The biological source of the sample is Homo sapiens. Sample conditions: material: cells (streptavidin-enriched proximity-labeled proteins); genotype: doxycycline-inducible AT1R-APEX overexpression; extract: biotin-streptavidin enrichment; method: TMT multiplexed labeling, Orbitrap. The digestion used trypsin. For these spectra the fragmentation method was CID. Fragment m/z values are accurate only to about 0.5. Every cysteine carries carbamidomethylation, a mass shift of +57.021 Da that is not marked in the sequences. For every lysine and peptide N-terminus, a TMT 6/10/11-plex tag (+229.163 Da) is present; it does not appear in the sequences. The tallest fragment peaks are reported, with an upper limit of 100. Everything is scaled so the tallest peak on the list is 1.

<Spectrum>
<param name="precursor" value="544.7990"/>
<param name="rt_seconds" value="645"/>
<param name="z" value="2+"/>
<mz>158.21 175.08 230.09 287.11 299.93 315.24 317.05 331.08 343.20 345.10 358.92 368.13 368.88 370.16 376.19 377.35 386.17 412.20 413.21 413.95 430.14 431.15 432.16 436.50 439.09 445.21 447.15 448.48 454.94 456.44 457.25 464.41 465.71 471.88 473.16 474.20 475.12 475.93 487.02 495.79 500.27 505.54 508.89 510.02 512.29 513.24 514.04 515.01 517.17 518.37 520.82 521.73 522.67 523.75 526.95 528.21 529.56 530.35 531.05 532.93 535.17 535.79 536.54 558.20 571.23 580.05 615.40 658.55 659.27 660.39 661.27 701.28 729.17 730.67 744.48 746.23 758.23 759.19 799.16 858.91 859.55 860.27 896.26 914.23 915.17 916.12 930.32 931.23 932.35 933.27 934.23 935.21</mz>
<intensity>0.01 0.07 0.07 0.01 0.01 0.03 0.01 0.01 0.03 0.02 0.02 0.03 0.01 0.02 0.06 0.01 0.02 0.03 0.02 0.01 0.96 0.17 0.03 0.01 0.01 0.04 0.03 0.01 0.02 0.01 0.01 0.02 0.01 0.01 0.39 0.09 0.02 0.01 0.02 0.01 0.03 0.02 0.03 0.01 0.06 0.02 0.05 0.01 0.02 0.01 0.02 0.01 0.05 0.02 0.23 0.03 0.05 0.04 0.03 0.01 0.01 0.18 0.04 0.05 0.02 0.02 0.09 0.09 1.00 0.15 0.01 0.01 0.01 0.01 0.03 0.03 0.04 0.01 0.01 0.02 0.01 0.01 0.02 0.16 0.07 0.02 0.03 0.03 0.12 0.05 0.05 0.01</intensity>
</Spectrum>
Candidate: TGGLGPSDR
Match probability: 90%
Close rivals: EAGAEGIGR - 5%
Molecular formula: C42[13C]4H78N13[15N]O16; Matched intensity: 10%; Bonds covered: 4 of 8; Order taken from the database: T1-G3, P6-D8
Marked peaks (top candidate): y(1) (175.08) | b(2)-H2O (370.16) | b(3) (445.21) | y(4) (474.20) | y(4) 13C (475.12) | prec-H2O^2 (535.79) | b(4) (558.20) | b(5) (615.40)